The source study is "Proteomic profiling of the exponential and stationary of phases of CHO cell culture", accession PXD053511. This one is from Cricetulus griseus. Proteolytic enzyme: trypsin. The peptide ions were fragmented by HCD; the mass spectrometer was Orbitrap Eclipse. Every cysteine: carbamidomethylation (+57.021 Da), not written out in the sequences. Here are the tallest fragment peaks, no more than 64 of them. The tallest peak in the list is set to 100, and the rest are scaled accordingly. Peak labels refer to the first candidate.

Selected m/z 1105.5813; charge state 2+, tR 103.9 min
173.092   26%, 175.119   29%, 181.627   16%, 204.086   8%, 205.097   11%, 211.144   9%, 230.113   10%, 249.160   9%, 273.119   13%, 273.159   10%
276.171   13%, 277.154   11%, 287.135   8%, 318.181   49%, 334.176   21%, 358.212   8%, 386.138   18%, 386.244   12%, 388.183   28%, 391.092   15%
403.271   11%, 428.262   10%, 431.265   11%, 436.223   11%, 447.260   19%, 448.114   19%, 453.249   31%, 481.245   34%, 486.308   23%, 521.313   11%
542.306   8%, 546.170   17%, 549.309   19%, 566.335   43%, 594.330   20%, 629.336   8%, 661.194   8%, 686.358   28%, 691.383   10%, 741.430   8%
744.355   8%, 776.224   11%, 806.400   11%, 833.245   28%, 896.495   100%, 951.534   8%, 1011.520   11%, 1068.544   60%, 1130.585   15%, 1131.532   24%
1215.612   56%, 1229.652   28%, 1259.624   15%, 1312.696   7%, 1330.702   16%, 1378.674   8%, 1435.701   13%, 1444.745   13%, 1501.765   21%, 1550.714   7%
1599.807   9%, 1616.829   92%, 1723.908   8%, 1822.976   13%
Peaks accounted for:
- y2 +GP, 173.09
- y3 +G, 230.11
- y4 +G, 287.14
- y5 +T, 388.18
- y13, 1131.53
- y14 +K, 1259.62
- y17 +PLF, 1616.83
- b2 +FG, 205.10
- b3 +L, 318.18
- b4 +Y, 481.25
- b5 +L, 594.33
- b6 +P, 691.38
- b8 +LF, 951.53
- b16, 1723.91
- b17 +V, 1822.98
- y16-H2O, 1501.77
- y17-NH3, 1599.81
- a4, 453.25
- a5, 566.34
- internal TGGG, 273.12
- internal GLY, 334.18
- internal PLF, 358.21
- internal GLYL, 447.26
- internal PLFK, 486.31
Proposed peptide: FGLYLPLFKPSASTSNVTGGGP
Conf.: almost certain, 99%
Modifications: none | Chemical formula: C103H156N24O30 | Bonds covered: 12 of 21 | Neutral mass: 2209.148 Da | Residues the ladder does not order: F1-G2, L7-F8, P10-N16, G21-P22